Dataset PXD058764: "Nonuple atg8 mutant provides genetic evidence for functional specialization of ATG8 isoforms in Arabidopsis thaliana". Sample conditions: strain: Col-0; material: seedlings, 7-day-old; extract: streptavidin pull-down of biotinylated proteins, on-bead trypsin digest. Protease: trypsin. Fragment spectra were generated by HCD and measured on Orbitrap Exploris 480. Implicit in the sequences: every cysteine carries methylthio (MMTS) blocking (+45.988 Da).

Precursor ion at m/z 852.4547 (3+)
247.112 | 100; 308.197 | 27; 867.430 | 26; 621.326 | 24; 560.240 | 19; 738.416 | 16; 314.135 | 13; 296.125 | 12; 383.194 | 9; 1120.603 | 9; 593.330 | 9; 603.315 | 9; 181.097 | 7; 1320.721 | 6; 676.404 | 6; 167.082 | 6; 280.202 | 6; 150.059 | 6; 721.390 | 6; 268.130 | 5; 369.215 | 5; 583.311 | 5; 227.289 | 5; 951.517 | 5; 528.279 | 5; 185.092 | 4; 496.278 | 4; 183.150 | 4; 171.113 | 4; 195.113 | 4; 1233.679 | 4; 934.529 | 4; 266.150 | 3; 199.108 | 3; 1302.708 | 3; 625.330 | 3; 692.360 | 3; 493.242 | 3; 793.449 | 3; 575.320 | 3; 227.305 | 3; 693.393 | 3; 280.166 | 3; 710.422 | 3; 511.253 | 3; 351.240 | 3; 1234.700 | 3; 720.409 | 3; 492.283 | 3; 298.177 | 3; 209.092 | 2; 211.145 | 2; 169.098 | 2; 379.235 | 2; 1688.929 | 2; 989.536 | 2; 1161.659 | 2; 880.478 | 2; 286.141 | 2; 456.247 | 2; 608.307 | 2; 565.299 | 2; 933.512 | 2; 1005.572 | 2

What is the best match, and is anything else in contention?
IGAATNPIPVADISPTVAPPIPSEPM
Confidence: 99%

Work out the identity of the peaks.
150.06,y1+
167.08,internal SP-H2O
169.10,internal AP
171.11,b2+
181.10,internal PT-H2O
183.15,internal PI-CO
185.09,internal SP
195.11,internal PP
199.11,internal PT
211.15,internal PI
247.11,y2+
266.15,internal APP
280.17,internal ISP-H2O
286.14,internal VAD
296.13,internal PSE-H2O
298.18,internal ISP
308.20,internal PIP
314.14,internal PSE
369.22,internal PTVA
379.24,internal APPI
383.19,internal PVAD
492.28,internal PPIPS
496.28,internal PVADI
511.25,b6-NH3+
528.28,b6+
560.24,y5+
583.31,internal PVADIS
593.33,internal PIPVAD
608.31,b7-NH3+
621.33,internal PPIPSE
625.33,b7+
710.42,a8+
720.41,b8-H2O+
721.39,b8-NH3+
738.42,b8+
867.43,y8+
934.53,b10+
1005.57,b11+
1120.60,b12+
1233.68,b13+
1302.71,b14-H2O+
1320.72,b14+
1688.93,b18+

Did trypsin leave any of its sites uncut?
Missed sites: 0.

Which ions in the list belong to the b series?
b2, b6, b7, b8, b10, b11, b12, b13, b14 and b18.

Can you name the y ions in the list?
y1, y2, y5 and y8.

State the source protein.
tRNA (guanine(37)-N1)-methyltransferase (AT9943_LOCUS13765, A0A7G2ERT9), residues 612 to 637 (not unique: other genes encoding it, 2).